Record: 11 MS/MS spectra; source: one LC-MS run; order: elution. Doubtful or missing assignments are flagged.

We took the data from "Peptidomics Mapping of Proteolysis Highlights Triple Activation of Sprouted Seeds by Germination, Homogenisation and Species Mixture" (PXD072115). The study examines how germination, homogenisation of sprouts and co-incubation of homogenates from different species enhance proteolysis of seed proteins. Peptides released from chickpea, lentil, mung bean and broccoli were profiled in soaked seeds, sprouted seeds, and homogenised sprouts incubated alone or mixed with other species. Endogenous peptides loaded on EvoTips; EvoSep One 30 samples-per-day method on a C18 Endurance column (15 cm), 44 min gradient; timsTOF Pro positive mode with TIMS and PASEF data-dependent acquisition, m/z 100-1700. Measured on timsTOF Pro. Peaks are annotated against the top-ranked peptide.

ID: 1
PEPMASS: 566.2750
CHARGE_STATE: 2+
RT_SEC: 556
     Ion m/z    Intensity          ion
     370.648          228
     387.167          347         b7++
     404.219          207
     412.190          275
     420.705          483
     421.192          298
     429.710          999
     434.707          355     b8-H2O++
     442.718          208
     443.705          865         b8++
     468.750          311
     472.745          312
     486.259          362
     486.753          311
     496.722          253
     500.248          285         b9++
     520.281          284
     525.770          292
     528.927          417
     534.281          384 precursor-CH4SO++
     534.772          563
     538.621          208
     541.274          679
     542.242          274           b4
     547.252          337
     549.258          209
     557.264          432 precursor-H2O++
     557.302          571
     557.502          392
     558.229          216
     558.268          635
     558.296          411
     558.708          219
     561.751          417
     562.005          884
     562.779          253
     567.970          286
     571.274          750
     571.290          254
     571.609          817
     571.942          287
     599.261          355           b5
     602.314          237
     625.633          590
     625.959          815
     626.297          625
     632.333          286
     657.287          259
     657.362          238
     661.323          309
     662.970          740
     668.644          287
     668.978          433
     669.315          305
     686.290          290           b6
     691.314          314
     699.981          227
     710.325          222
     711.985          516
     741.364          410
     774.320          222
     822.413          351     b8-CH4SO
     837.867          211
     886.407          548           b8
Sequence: HM[+15.9949]KEGSSIIN
Estimated confidence: 65%

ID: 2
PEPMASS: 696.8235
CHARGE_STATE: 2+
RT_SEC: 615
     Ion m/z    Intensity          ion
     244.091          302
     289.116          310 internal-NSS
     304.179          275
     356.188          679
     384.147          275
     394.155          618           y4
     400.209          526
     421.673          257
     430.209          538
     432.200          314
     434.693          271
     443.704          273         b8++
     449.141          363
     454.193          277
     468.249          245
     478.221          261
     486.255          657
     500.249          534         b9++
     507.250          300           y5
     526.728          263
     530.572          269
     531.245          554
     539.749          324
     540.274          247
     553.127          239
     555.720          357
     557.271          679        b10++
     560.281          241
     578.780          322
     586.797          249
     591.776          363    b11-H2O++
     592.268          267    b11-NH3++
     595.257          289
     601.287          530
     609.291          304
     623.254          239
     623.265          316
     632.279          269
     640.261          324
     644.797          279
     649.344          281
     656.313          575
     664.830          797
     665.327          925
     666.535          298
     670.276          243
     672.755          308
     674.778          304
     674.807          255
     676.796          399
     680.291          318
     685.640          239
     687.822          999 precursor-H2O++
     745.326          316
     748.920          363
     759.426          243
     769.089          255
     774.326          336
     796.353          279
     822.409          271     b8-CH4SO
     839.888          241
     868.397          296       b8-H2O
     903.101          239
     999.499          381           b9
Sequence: HM[+15.9949]KEGSSIINSSS
Estimated confidence: 40%

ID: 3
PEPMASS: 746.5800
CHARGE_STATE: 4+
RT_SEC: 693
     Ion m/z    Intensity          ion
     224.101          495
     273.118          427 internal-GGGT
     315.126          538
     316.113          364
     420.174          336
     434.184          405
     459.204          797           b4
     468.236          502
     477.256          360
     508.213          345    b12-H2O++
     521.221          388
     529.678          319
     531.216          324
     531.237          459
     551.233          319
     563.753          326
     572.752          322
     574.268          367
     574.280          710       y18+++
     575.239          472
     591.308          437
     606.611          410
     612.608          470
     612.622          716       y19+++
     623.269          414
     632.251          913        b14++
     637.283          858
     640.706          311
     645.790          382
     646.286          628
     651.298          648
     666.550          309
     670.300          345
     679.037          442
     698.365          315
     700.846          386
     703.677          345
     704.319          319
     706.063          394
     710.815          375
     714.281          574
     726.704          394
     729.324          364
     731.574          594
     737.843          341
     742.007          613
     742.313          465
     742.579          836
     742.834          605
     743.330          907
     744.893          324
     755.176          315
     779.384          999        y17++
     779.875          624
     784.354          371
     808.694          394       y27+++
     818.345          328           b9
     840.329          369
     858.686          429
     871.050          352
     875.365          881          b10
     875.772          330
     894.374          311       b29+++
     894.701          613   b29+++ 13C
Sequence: YGTHTGSGGGTGDDYGTHNTRGGGGMTGAVGK
Estimated confidence: 90%
Calculated monoisotopic mass: 2982.2911 Da | Error: -0.1 ppm | Explained intensity: 25% | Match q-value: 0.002 | Protein match: Dehydrin DHN3 (DHN, A0A1S2Z0P8) | Cleavage: one end was not made by the enzyme | Stretches of unproven order: Y1-H4, G6-G9, T11-D13, G16-A29, V30-K32

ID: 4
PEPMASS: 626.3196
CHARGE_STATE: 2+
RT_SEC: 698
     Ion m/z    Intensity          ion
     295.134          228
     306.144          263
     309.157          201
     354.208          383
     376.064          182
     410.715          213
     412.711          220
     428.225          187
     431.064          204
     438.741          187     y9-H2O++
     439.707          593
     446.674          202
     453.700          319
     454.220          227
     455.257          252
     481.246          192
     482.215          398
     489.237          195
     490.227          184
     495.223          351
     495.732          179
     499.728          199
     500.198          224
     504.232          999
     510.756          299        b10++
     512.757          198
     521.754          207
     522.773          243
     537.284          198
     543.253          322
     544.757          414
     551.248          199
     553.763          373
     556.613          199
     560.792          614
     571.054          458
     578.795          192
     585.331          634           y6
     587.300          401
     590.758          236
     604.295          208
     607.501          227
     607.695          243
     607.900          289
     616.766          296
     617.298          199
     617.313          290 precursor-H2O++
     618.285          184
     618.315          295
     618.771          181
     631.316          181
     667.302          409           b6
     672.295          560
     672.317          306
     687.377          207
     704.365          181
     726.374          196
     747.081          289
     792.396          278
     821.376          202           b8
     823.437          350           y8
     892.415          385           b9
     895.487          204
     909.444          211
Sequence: DIEAHTPGAKVN
Estimated confidence: 75%

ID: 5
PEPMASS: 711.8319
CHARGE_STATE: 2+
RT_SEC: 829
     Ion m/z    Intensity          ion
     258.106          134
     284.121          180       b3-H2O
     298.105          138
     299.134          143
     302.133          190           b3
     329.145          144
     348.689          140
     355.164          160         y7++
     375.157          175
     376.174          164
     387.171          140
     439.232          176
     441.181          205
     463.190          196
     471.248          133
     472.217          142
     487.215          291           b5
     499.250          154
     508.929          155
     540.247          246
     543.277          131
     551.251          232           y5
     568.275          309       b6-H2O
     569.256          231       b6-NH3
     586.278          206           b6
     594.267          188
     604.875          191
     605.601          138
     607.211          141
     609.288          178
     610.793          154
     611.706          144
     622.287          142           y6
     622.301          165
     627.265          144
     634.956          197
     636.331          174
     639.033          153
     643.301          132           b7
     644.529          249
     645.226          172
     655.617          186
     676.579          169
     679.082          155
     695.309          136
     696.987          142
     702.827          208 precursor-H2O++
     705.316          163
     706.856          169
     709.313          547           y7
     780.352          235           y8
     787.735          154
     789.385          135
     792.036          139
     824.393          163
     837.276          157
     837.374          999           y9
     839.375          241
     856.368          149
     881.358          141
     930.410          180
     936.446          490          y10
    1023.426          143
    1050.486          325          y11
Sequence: ETAANVGASAKSGME
Estimated confidence: 99%
Calculated monoisotopic mass: 1421.6457 Da | Error: +2.5 ppm | Explained intensity: 38% | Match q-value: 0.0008 | Cleavage: one end was not made by the enzyme | Stretches of unproven order: E1-A3, K11-E15

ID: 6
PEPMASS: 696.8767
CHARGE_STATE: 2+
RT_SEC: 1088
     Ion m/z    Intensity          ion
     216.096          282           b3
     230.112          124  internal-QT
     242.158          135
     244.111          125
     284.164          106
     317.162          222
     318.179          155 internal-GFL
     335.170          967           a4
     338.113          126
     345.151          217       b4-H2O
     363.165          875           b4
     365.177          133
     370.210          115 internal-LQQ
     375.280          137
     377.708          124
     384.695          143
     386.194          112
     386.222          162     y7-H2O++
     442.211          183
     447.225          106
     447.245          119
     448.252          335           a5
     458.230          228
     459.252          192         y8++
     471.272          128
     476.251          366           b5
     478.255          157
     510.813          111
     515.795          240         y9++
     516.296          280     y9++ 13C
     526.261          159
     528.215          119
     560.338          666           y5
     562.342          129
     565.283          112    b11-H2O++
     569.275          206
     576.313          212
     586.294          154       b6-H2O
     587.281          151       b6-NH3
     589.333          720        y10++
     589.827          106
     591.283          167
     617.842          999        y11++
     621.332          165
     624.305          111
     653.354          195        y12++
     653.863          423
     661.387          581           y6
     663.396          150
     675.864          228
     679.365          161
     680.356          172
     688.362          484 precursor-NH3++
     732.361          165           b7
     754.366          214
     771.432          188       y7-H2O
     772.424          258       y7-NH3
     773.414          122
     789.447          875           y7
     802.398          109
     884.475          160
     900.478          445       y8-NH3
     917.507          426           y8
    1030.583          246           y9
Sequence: SAGFLQQTGEKVK
Estimated confidence: 99%
Calculated monoisotopic mass: 1391.7409 Da | Error: -1.5 ppm | Explained intensity: 67% | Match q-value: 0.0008 | Cleavage: one end was not made by the enzyme | Stretches of unproven order: G9-K13

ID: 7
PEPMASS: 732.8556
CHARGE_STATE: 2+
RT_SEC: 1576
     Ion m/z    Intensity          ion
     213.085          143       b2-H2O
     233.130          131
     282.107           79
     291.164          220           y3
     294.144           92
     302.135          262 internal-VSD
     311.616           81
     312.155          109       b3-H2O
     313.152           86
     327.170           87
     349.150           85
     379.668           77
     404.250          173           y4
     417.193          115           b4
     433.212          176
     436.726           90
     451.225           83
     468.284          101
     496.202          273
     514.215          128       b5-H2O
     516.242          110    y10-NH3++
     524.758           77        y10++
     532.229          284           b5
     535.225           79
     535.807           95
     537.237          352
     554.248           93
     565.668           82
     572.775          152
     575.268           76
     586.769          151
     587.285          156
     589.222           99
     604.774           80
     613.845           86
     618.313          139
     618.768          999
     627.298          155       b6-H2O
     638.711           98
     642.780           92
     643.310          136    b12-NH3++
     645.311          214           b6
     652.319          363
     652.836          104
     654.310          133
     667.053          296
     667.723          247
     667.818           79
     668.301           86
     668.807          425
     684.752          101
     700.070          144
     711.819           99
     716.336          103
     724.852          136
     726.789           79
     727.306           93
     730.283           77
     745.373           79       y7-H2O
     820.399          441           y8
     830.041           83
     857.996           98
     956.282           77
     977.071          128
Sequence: ETVSDIGNNMIKSG
Estimated confidence: 90%
Calculated monoisotopic mass: 1463.6926 Da | Error: +2.8 ppm | Explained intensity: 27% | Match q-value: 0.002 | Protein match: Seed biotin-containing protein SBP65 (LOC101504303, A0A1S2XET4) | Cleavage: one end was not made by the enzyme | Stretches of unproven order: E1-S4, G7-M10, K12-G14

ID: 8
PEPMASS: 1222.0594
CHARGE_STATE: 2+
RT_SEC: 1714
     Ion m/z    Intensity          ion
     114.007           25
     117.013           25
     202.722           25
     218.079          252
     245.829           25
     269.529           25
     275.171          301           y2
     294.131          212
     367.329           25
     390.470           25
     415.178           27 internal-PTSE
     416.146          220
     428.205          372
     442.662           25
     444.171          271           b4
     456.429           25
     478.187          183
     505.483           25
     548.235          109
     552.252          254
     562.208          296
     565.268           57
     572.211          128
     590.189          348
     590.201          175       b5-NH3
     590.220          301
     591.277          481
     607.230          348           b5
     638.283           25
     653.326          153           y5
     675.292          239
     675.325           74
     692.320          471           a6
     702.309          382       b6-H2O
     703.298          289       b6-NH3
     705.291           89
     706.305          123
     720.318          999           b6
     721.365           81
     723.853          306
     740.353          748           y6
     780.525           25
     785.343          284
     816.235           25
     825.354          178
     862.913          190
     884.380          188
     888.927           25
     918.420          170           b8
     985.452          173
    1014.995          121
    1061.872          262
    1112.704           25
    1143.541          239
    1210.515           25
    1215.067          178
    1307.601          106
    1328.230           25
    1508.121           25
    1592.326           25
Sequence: QEGEYIPTSEGIGENVSNYTQK
Estimated confidence: 90%
Calculated monoisotopic mass: 2442.1187 Da | Error: -5.9 ppm | Explained intensity: 40% | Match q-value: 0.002 | Protein match: Seed biotin-containing protein SBP65 (LOC101504303, A0A1S2XET4) | Cleavage: one end was not made by the enzyme | Stretches of unproven order: Q1-E4, P7-T8, S9-V16, N18-T20, Q21-K22

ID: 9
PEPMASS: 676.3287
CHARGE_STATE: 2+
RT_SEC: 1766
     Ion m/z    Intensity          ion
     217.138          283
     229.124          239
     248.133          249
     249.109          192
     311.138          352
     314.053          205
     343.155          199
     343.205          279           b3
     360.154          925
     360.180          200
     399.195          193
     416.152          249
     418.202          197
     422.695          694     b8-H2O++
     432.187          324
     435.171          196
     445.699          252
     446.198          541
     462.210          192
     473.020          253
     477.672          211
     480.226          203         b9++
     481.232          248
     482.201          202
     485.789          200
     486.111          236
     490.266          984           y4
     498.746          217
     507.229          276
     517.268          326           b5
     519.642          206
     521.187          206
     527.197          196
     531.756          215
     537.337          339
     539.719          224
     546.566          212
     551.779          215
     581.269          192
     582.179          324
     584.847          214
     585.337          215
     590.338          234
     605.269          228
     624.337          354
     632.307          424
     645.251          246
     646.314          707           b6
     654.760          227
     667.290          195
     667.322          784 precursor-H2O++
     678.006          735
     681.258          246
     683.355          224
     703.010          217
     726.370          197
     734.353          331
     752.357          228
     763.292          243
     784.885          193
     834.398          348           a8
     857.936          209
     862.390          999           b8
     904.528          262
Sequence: RSVSSESEPFNL
Estimated confidence: 70%

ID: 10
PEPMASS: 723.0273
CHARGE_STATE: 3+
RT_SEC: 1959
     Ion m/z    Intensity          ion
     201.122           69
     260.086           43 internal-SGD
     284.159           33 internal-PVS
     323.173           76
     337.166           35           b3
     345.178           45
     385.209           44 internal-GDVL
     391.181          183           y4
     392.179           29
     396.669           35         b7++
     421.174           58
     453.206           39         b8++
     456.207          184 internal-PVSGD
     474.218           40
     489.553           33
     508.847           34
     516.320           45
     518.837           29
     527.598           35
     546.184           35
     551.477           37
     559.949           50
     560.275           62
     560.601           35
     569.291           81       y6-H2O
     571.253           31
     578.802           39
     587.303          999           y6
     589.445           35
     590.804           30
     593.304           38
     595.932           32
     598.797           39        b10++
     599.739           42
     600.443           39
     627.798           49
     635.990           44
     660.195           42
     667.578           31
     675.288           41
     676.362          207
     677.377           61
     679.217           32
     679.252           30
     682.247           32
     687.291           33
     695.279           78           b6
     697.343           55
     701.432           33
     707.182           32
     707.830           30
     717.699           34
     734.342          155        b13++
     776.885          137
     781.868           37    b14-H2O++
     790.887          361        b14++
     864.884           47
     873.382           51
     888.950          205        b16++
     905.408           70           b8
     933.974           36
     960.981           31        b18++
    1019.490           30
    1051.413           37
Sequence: HQADQDPIKYGDVLPVSGDL
Estimated confidence: 90%
Calculated monoisotopic mass: 2166.0593 Da | Error: +0.3 ppm | Explained intensity: 56% | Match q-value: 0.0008 | Protein match: Late embryogenesis abundant protein D-34-like (LOC101515330, A0A1S2XYX3) | Cleavage: one end was not made by the enzyme | Stretches of unproven order: H1-A3, D4-D6, K9-Y10, G11-V13, P15-V16, S17-G18, D19-L20

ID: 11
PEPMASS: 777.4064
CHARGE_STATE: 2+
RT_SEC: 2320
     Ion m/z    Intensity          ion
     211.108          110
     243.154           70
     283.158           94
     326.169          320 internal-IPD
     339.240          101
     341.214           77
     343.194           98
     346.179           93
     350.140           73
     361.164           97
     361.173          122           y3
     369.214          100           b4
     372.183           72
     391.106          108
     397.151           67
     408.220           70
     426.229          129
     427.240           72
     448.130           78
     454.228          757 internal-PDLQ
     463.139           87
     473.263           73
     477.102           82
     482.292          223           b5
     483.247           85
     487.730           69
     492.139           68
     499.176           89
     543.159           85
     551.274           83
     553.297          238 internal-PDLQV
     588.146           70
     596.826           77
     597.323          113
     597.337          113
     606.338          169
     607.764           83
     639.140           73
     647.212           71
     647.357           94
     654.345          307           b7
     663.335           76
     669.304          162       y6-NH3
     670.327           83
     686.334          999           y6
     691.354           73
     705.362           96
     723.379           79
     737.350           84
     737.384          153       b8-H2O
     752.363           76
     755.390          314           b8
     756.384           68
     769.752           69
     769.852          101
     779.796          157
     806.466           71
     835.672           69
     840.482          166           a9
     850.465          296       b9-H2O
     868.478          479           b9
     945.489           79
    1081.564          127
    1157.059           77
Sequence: PGLTIGDTIPDLQVD
Estimated confidence: 90%
Calculated monoisotopic mass: 1552.7985 Da | Error: -0.1 ppm | Explained intensity: 51% | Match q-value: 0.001 | Cleavage: one end was not made by the enzyme | Stretches of unproven order: P1-T4, G6-D7, P10-L12, Q13-D15